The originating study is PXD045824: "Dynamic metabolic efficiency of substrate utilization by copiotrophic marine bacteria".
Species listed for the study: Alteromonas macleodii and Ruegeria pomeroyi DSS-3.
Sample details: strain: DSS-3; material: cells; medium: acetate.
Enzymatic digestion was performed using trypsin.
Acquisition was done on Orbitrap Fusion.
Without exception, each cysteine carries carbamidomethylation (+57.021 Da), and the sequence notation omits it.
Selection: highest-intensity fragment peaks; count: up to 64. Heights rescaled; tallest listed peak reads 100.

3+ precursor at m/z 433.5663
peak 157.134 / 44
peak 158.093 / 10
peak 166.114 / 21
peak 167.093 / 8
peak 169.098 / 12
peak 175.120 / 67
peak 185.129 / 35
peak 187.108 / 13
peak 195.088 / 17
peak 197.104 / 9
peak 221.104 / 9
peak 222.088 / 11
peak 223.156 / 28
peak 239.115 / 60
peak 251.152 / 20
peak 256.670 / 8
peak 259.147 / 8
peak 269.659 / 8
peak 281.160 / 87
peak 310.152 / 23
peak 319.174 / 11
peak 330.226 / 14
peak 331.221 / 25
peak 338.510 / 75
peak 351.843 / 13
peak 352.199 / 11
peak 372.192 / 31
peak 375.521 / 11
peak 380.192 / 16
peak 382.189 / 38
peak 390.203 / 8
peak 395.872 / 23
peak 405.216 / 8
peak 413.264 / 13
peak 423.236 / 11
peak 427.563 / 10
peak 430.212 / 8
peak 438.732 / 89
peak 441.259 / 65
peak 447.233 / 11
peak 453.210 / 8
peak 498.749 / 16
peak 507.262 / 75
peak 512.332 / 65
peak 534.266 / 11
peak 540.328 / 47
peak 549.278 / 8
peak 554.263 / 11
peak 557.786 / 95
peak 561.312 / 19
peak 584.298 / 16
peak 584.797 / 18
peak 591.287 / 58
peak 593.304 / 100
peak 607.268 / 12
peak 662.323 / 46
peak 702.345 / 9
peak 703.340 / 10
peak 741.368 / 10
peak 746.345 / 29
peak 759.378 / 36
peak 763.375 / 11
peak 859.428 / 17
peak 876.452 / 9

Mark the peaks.
y(1) +R at 175.12, y(3) +SG at 319.17, y(4) +Q at 447.23, y(5) +S at 534.27, y(6) +G at 591.29, y(7) +A at 662.32, y(8) +P at 759.38, y(8) 2+ at 380.19, b(4) at 441.26, b(5) +V at 540.33, y(1)-NH3 at 158.09, y(8)-H2O at 741.37, b(2)-NH3 at 197.10, a(4) at 413.26, a(5) at 512.33, precursor-H2O 3+ at 427.56

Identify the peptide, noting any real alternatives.
GRVQVPAGSQSGR
Assignment confidence: high
Other contenders: none
Likely co-fragmented peptide: IATHISDTERR, charge 3, m/z 433.57; its peaks: b(2) at 185.13, y(2) at 331.22, b(4) at 423.24, y(4) at 561.31, y(6) at 763.38, y(7) at 876.45